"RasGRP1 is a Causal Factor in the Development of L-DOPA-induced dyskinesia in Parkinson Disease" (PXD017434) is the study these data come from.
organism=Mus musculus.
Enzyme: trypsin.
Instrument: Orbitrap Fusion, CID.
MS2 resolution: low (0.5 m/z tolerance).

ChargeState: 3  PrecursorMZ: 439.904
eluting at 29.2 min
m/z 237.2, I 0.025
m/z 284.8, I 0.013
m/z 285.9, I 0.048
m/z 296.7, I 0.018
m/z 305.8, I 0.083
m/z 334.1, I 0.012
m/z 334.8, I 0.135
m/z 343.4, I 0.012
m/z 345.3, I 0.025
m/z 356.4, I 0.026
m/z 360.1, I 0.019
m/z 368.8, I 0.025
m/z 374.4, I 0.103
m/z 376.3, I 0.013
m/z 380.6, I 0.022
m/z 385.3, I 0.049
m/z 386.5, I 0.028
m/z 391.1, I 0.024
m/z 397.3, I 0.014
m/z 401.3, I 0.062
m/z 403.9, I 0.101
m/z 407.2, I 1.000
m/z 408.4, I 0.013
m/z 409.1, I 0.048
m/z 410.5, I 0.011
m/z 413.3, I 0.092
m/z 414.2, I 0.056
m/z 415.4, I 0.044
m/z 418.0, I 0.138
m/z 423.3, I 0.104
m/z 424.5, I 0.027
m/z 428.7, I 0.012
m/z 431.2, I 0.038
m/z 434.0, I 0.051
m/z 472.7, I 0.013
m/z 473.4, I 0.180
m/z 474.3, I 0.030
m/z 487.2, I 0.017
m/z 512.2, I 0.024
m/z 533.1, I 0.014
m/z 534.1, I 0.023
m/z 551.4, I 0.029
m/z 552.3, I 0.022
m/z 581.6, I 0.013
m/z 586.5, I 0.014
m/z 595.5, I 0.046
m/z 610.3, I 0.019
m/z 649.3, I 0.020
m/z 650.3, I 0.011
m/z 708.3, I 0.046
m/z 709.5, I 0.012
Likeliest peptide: [TMT6plex]-DS[Phospho]PVHPK[TMT6plex]
Confidence: very high
PTMs: a TMT 6/10/11-plex tag on the N-terminus, phosphorylation on S2 and a TMT 6/10/11-plex tag on K7; Elemental formula: C50[13C]8H95N12[15N]2O18P; Theoretical neutral mass: 1316.6895 Da; Intensity explained: 56%; Cleavages seen: 4 of 6; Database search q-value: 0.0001; Organism: Mus musculus
Ion assignments:
| m/z | ion |
|---|---|
| 305.8 | b4-H3PO4 2+ or y3 2+ |
| 345.3 | b1 |
| 374.4 | b5-H3PO4 2+ |
| 403.9 | y5 2+ |
| 407.2 | precursor-H3PO4 3+ |
| 423.3 | b5 2+ |
| 473.4 | y2 |
| 474.3 | y2 isotope |
| 512.2 | b2 |
| 708.3 | b4 |